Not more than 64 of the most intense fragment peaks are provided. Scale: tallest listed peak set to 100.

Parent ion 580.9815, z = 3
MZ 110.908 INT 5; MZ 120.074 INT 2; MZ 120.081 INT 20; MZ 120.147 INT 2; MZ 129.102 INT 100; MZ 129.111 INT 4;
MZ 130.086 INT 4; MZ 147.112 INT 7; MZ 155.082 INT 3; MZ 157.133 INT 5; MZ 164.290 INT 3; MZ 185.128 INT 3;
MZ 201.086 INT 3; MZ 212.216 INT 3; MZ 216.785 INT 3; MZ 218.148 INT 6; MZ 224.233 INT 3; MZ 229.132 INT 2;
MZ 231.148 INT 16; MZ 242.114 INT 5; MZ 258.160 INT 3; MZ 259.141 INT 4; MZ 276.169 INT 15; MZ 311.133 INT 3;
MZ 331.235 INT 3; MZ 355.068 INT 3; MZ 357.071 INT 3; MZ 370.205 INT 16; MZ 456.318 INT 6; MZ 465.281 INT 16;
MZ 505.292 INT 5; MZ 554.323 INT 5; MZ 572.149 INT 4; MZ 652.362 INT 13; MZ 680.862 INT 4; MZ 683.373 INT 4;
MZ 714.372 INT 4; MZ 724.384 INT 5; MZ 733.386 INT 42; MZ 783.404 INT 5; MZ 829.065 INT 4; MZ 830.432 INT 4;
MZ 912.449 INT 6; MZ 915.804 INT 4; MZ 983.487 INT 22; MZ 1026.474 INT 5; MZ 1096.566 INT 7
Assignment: KFPGSKLAEMFSSLAK (99%)
PTMs: none; Theoretical neutral mass: 1739.9280 Da; Share of listed intensity explained: 74%; Backbone bonds with an ion: 11 of 15; Protein: BTB/POZ domain-containing protein KCTD14 (KCTD14, Q9BQ13); Species: Homo sapiens; Observed mass: 1739.923 Da
Ion assignments: y1-18 at 129.102, y14(2+) at 733.386, y9 at 983.487, imm(F) at 120.081, internal PGSK at 370.205, b2 at 276.169, y6 at 652.362, y10 at 1096.566, y1 at 147.112, y2 at 218.148, y8 at 912.449, internal PGSKLA at 554.323, y7 at 783.404, y14-18(2+) at 724.384, internal LA-28 at 157.133, internal PGS at 242.114, y5 at 505.292, y1-17 at 130.086, b5(2+) at 259.141, b2-18 at 258.160, y3 at 331.235, internal PG at 155.082, internal AE at 201.086, internal LA at 185.128

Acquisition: organism=Homo sapiens. The protease used was trypsin. Fragmentation: HCD.